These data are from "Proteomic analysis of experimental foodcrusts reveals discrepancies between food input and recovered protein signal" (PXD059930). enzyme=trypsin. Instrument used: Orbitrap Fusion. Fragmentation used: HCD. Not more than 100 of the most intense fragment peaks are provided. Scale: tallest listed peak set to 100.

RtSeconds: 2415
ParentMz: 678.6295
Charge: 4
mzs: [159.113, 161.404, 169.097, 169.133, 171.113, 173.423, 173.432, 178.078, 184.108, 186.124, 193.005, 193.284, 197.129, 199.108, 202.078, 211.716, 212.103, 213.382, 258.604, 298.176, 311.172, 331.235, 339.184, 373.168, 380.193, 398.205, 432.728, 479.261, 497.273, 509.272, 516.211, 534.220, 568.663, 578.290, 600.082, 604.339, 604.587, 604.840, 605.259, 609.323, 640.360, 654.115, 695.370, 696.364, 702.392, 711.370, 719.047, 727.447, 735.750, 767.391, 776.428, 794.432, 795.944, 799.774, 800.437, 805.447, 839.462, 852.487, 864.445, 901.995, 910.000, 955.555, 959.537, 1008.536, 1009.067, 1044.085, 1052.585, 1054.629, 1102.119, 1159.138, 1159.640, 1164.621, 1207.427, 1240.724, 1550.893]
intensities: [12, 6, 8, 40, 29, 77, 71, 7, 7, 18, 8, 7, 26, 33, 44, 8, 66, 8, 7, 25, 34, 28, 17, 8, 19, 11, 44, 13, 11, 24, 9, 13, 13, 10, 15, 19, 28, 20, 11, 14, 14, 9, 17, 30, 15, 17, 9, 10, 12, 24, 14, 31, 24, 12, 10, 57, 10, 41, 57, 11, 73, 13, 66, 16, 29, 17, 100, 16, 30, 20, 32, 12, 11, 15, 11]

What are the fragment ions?
y3 +AIK: 331.235
y5 +YD: 609.323
y6 +S: 696.364
y7 +A: 767.391
y8 +P: 864.445
y8^2+: 432.728
y14^2+: 795.944
y15^2+ +L: 852.487
y15^3+: 568.663
y16^2+ +D: 910.000
y17^2+ +V: 959.537
y18^2+ +V: 1009.067
y19^2+ +S: 1052.585
y20^2+ +V: 1102.119
y21^2+ +N: 1159.138
y22^3+ +P: 805.447
y22^4+: 604.339
b2 +VP: 197.129
b3 +T: 298.176
b5 +PN: 509.272
b7 +VS: 695.370
b8 +V: 794.432
b10 +VD: 1008.536
b8-H2O: 776.428
a2: 169.133
int(PA): 169.097
int(PT-CO): 171.113
int(PN-CO): 184.108
int(PT): 199.108
int(PN): 212.103
int(PNV): 311.172
int(PNVS): 398.205
int(PNVSV): 497.273
int(PASYD): 534.220
int(PASYDA): 605.259
y22^4+ isotope: 604.587
y22^4+ 2nd isotope: 604.840
y21^2+ isotope: 1159.640

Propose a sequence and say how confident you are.
VPTPNVSVVDLTVRLEKPASYDAIK - high